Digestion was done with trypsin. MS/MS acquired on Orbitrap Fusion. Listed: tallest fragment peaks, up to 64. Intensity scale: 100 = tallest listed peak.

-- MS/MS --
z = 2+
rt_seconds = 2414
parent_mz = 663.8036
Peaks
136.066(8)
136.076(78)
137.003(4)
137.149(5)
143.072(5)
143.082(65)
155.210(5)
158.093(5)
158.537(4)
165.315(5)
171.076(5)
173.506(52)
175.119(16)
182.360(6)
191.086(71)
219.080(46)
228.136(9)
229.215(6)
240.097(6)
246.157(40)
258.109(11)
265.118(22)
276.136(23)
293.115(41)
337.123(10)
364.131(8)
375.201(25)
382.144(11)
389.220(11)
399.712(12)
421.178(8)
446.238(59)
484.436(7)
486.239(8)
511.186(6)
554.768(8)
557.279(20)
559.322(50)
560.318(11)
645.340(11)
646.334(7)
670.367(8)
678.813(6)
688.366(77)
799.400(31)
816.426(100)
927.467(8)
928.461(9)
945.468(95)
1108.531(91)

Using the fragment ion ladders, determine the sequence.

Since the precursor at m/z 663.8036 has charge 2+, its neutral mass is 1325.593 Da.

In the y series, reading runs from the C-terminus and begins at water plus a proton (19.018):
y1 175.119: +156.101 = R
y2 246.157: +71.038 = A
y3 375.201: +129.044 = E
y4 446.238: +71.037 = A
y5 559.322: +113.084 = L/I
y6 688.366: +129.044 = E
y7 816.426: +128.060 = Q
y8 945.468: +129.042 = E
y9 1108.531: +163.063 = Y
MH+ exceeds the last y ion by 218.07, corresponding to a gap that may be A + M(+15.99), or M + S (this step gives no order)

b series | from N-terminus | start H+ (1.007):
b2 219.080: +218.073 = a gap that may be A + M(+15.99), or M + S (this step gives no order)
b3 382.144: +163.064 = Y
b4 511.186: +129.042 = E

Partial sequence: [218.073]YEQELAEAR. Mass does not tell L from I, so L stands for either.

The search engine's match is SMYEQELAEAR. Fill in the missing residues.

- SM: calculated 218.073, observed 218.073
Peptide mass: 1325.592 Da (calculated).

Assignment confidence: confident
Assignments: 136.076 [imm Y]; 158.093 [y1-NH3]; 175.119 [y1]; 191.086 [a2]; 219.080 [b2]; 240.097 [internal EQ-H2O]; 246.157 [y2]; 258.109 [internal EQ]; 265.118 [internal YE-CO]; 293.115 [internal YE]; 364.131 [b3-H2O]; 375.201 [y3]; 382.144 [b3]; 399.712 [y7-H2O^2+]; 446.238 [y4]; 511.186 [b4]; 554.768 [y9^2+]; 559.322 [y5]; 688.366 [y6]; 799.400 [y7-NH3]; 816.426 [y7]; 927.467 [y8-H2O]; 945.468 [y8]; 1108.531 [y9]